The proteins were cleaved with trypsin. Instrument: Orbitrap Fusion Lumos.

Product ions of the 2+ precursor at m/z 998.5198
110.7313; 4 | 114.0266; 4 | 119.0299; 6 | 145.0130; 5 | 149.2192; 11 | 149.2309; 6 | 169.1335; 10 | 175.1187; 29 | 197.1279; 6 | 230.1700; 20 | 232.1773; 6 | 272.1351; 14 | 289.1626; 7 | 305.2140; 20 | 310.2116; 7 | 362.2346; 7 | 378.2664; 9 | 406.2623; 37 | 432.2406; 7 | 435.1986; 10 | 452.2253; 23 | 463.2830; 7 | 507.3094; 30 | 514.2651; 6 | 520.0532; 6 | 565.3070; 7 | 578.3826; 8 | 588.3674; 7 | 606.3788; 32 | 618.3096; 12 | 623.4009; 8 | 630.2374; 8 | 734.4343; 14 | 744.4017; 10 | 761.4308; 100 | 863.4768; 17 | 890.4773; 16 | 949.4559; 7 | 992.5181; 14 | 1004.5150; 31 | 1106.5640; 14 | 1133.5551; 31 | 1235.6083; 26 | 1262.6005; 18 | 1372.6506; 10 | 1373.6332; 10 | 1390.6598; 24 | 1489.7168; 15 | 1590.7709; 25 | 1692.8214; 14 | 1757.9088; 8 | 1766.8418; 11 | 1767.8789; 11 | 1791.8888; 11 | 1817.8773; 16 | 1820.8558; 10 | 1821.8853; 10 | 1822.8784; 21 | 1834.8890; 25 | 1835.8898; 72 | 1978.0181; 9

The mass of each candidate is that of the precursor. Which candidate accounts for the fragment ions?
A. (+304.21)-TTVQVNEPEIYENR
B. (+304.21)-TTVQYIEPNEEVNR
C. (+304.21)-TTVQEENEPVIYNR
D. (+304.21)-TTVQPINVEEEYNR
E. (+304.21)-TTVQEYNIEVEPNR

C.

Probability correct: 99%
Fragment annotation:
mz,ion
169.1335,internal-PV-CO
175.1187,y1
197.1279,internal-PV
272.1351,y2-NH3
289.1626,y2
305.2140,intact tag
310.2116,internal-PVI
378.2664,a1
406.2623,b1
435.1986,y3-NH3
452.2253,y3
507.3094,b2
565.3070,y4
578.3826,a3
588.3674,b3-H2O
606.3788,b3
734.4343,b4
744.4017,y6-NH3
761.4308,y6
863.4768,b5
890.4773,y7
992.5181,b6
1004.5150,y8
1106.5640,b7
1133.5551,y9
1235.6083,b8
1262.6005,y10
1372.6506,y11-H2O
1373.6332,y11-NH3
1390.6598,y11
1489.7168,y12
1590.7709,y13